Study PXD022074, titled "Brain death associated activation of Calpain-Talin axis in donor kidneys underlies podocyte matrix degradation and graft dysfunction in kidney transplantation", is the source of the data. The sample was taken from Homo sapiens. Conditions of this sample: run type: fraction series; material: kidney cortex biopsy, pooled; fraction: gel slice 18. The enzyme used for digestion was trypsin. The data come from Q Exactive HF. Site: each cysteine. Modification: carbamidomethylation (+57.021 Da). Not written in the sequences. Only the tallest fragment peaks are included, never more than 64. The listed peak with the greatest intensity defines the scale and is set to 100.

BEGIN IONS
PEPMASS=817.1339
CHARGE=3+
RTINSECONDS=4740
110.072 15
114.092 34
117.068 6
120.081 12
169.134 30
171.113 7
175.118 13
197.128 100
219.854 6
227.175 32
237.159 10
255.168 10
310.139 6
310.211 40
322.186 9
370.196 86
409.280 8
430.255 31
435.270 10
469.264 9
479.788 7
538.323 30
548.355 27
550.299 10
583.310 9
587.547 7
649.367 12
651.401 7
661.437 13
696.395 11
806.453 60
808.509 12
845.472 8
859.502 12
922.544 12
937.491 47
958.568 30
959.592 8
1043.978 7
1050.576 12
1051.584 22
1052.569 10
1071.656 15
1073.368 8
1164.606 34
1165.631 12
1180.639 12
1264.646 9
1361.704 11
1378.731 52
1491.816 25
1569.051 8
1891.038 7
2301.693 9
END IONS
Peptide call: [Delta:H(2)C(2)]-IGIVELAHVLPTEENFLLLFR (85%)
PTMs: an acetaldehyde adduct on the N-terminus | Calculated mass: 2448.3781 Da | Cleavages seen: 17 of 20
Fragment assignments: [(197.128, "b2"), (1378.731, "y11"), (310.211, "b3"), (227.175, "internal-LL"), (430.255, "b8++"), (538.323, "b5"), (958.568, "b9"), (169.134, "a2"), (548.355, "y4"), (1491.816, "y12"), (1051.584, "y8"), (1071.656, "b10"), (110.072, "imm H"), (661.437, "y5"), (175.118, "y1"), (1180.639, "y9"), (922.544, "y7"), (120.081, "imm F"), (859.502, "b8"), (808.509, "y6"), (1361.704, "y11-NH3"), (435.270, "y3"), (322.186, "y2"), (1264.646, "y10-NH3"), (409.280, "b4"), (651.401, "b6"), (171.113, "internal-GI"), (479.788, "b9++")]